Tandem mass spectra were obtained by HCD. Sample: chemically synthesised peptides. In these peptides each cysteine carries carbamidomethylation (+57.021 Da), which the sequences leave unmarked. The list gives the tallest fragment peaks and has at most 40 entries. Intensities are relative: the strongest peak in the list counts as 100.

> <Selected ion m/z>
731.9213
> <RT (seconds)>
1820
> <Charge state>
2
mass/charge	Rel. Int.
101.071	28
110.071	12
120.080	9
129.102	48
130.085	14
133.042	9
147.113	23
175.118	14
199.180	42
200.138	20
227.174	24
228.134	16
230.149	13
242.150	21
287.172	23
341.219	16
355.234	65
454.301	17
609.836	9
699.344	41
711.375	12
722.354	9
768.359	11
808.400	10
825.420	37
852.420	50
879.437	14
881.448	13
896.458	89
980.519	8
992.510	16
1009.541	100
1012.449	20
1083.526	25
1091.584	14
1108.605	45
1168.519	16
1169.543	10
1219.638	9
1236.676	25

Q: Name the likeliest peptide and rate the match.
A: LLQVIANSGRTYK
Certainty: 99%

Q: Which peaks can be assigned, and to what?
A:
| m/z | ion |
|---|---|
| 1009.541 | y9 |
| 896.458 | y8 |
| 355.234 | b3 |
| 129.102 | y1-18 |
| 1108.605 | y10 |
| 199.180 | a2 |
| 825.420 | y7 |
| 101.071 | imm(Q) |
| 1236.676 | y11 |
| 227.174 | b2 |
| 147.113 | y1 |
| 242.150 | int. LQ |
| 200.138 | int. QV-28 |
| 454.301 | b4 |
| 992.510 | y9-17 |
| 341.219 | int. LQV |
| 228.134 | int. QV |
| 1091.584 | y10-17 |
| 879.437 | y8-17 |
| 130.085 | y1-17 |
| 711.375 | y6 |
| 808.400 | y7-17 |
| 609.836 | y11-18^2 |
| 1219.638 | y11-17 |

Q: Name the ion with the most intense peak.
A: Ion y9 is the peak at m/z 1009.541: the last 9 residues (IANSGRTYK), charge 1+.

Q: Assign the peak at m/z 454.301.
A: m/z 454.301 is due to b4, that is, the first 4 residues (LLQV), charge 1+.

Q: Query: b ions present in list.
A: b2, b3 and b4.

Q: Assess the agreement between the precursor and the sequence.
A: Against the calculated m/z of 731.9225, the error is -1.6 ppm.